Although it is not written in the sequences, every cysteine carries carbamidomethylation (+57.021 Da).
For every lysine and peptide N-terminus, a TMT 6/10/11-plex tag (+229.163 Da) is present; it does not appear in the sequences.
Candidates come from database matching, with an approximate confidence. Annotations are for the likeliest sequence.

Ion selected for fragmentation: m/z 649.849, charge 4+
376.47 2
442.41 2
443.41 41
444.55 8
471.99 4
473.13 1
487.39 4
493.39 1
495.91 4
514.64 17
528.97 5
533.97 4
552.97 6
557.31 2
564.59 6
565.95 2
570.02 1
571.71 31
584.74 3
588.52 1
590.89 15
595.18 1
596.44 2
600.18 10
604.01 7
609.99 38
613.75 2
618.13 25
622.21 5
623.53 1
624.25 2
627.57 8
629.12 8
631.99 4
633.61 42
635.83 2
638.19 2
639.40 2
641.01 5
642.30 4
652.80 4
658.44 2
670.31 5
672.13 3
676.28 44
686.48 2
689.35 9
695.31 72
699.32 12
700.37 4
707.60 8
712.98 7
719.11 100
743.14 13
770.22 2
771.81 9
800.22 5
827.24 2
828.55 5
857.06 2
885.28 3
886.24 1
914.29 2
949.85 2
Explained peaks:
y5 443.41
y6 514.64
y7 571.71
b10^2 600.18
b14^2 743.14
b15^2 771.81
b16^2 800.22
b20^2 914.29
y5 isotope 444.55
Top hit: GKGAAAAAAASGAAGGGGGGAGAGAPGGGR - almost certain
Monoisotopic mass: 2595.3632 Da; Explained intensity: 21%; Cleavages seen: 8 of 29; Precursor neutral mass: 2595.367 Da; Residues whose order the peaks leave open: G1-A10, S11-A14, A21-A23, P26-R30

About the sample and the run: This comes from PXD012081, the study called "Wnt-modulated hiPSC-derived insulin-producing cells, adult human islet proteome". The analysed material came from Homo sapiens. Conditions of this sample: run type: fraction series; material: hiPSC-derived pancreatic endocrine cells and adult pancreatic islets (mixed in TMT pool); extract: basic pH reversed-phase peptide fraction. Enzyme used for proteolysis: trypsin. Fragment spectra were generated by CID and measured on Orbitrap Fusion. The fragment scans are low resolution (about ±0.5 m/z).